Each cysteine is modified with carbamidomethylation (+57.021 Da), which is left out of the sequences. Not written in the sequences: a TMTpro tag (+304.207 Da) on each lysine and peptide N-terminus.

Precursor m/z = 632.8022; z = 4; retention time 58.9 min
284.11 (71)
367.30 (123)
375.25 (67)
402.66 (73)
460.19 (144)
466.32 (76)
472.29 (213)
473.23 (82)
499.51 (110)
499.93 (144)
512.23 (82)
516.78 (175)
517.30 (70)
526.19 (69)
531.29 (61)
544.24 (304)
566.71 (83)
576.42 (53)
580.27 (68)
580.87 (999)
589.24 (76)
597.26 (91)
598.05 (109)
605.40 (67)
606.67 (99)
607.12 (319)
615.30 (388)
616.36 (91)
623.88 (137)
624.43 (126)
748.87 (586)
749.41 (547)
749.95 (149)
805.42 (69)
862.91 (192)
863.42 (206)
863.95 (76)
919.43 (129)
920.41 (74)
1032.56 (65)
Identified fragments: y6+ = 749.41; y6++ = 375.25; y13++ = 748.87; y13+++ = 499.93; y14++ +L = 805.42; y15++ +D = 862.91; b4++ = 367.30; b6+ +AD = 919.43; b6++ = 460.19; b7+ +L = 1032.56; b7++ = 516.78; b6+ isotope = 920.41
Candidate: DTDPADLPDTAAYEPPDHQR, 60%

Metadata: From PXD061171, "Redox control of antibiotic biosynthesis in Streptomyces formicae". Sampled organism(s): Streptomyces formicae. Protease for the digest: trypsin. Fragmentation was carried out by CID, with Orbitrap Eclipse as the instrument. MS2 resolution: low (0.5 m/z tolerance).